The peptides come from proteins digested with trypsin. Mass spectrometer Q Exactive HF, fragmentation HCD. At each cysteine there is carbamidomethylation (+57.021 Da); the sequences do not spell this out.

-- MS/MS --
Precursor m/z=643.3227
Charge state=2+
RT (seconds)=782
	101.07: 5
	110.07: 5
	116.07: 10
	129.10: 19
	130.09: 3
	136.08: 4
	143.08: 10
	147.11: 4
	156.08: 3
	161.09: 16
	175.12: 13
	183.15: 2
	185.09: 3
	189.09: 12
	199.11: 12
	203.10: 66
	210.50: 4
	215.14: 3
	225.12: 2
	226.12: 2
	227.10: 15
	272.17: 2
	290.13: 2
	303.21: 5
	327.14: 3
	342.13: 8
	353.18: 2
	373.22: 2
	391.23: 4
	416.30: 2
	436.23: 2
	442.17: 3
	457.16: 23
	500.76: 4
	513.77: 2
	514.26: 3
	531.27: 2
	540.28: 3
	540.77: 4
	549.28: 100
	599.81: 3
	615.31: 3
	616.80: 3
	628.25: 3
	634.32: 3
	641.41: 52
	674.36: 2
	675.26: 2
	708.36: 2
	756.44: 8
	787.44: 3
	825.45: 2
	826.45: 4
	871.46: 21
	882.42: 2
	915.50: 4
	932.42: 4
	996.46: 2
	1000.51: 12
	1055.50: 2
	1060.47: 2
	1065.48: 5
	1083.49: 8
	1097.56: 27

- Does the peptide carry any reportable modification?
  No, nothing to report.

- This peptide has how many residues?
  Length: 11 residues.

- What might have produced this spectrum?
  STPEDDPQLKR
P(correct): 99%

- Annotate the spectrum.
  101.07 Imm-Q, 161.09 a2, 175.12 y1, 189.09 b2, 199.11 int. TP, 226.12 int. PQ, 227.10 int. PE, 303.21 y2, 342.13 int. PED, 416.30 y3, 436.23 y7++, 457.16 int. PEDD, 500.76 y8++, 540.28 y9-H2O++, 540.77 y9-NH3++, 549.28 y9++, 599.81 y10++, 634.32 precursor-H2O++, 641.41 y5, 756.44 y6, 871.46 y7, 1000.51 y8, 1097.56 y9

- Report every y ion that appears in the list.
  y1, y2, y3, y5, y6, y7, y8, y9 and y10.

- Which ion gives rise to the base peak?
  Assignment for m/z 549.28: y9++, i.e. the last 9 residues (PEDDPQLKR), charge 2+.

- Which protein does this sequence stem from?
  Uncharacterized protein LOC116293405 (LOC116293405, A0A6P8HNS4, Actinia tenebrosa), residues 406 to 416.

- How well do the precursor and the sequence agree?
  Theory gives m/z 643.3228; the error is then -0.1 ppm.